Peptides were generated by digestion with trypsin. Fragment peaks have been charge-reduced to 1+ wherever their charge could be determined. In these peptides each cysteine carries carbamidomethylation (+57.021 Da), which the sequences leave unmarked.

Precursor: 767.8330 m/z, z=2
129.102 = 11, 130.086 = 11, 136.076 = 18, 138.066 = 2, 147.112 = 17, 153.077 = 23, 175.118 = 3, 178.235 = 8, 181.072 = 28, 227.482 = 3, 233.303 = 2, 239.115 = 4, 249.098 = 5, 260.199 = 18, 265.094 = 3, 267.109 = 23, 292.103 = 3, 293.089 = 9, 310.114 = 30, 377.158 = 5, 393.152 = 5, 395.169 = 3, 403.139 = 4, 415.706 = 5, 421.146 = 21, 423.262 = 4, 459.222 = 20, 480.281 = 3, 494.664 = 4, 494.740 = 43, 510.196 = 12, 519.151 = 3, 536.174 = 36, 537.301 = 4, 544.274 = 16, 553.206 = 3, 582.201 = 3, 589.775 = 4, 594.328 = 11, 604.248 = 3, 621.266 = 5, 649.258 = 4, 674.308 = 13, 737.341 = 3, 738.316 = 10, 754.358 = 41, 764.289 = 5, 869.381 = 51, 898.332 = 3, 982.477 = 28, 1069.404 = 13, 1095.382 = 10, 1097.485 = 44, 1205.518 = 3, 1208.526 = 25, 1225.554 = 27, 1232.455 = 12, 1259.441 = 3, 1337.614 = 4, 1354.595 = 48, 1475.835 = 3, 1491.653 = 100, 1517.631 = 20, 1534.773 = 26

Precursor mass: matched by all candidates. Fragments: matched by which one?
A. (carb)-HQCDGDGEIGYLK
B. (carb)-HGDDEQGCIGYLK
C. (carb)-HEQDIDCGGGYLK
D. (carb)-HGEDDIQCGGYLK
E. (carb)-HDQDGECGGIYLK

C. Matching b and y ions: 6 for A, 6 for B, 15 for C, 7 for D and 5 for E.

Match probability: 0.90
Matched peaks:
y1-H2O: 129.102
y1-NH3: 130.086
immonium Y: 136.076
y1: 147.112
a1: 153.077
b1: 181.072
y2: 260.199
b2-H2O: 292.103
b2: 310.114
b3-NH3: 421.146
y3: 423.262
y4: 480.281
b4-NH3: 536.174
y5: 537.301
b4: 553.206
y6: 594.328
b5-NH3: 649.258
y7-NH3: 737.341
y7: 754.358
b6-NH3: 764.289
y8: 869.381
y9: 982.477
b10-NH3: 1095.382
y10: 1097.485
y11-NH3: 1208.526
y11: 1225.554
y12: 1354.595